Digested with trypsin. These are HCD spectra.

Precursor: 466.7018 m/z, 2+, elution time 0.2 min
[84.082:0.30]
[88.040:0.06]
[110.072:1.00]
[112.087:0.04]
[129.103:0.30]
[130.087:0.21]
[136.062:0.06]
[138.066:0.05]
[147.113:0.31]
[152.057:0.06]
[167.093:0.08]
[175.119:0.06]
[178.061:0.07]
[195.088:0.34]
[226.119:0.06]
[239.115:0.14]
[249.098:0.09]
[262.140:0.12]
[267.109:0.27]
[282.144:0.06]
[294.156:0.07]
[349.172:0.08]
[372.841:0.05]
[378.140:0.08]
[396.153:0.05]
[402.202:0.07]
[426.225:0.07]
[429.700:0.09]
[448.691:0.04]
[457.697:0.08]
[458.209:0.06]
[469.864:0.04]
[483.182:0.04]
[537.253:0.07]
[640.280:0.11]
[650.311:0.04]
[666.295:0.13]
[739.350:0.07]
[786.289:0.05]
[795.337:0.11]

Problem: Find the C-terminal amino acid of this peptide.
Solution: Lysine, K.

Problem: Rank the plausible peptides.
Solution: HEESTSDK
How sure: 0.99

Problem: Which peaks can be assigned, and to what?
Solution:
84.082	imm(K-NH3)
88.040	imm(D)
110.072	imm(H)
129.103	y1-H2O+
130.087	y1-NH3+
147.113	y1+
239.115	a2+
249.098	b2-H2O+
262.140	y2+
267.109	b2+
349.172	y3+
378.140	b3-H2O+
396.153	b3+
457.697	p-H2O++
483.182	b4+
537.253	y5+
666.295	y6+
786.289	b7+
795.337	y7+